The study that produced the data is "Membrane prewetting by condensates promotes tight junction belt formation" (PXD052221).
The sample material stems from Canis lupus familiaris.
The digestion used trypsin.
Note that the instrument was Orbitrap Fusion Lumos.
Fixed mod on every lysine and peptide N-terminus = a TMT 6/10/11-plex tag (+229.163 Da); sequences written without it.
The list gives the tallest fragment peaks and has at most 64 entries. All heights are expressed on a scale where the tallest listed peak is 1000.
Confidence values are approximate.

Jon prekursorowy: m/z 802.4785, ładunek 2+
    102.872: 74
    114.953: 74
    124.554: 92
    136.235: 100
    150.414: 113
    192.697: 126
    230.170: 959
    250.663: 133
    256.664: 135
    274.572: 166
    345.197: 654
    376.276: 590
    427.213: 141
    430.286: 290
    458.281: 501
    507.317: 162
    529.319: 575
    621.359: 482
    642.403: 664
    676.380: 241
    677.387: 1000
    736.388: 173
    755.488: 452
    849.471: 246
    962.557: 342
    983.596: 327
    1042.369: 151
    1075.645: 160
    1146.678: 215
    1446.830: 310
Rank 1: DIALLLDNMK, probability 0.99
Modified residues: only the fixed ones | Precursor error: +0.2 ppm | Matched intensity: 70% | Protein's organism: Canis lupus | Measured neutral mass: 1602.942 Da | Peptide ends: one end was not made by the enzyme | Residues whose order the peaks leave open: none
Peak annotations: tag ion = 230.170, b1 = 345.197, y1 = 376.276, a2 = 430.286, b2 = 458.281, y2 = 507.317, b3 = 529.319, y3 = 621.359, b4 = 642.403, y4 = 736.388, b5 = 755.488, y5 = 849.471, y6 = 962.557, b7 = 983.596, y7 = 1075.645, y8 = 1146.678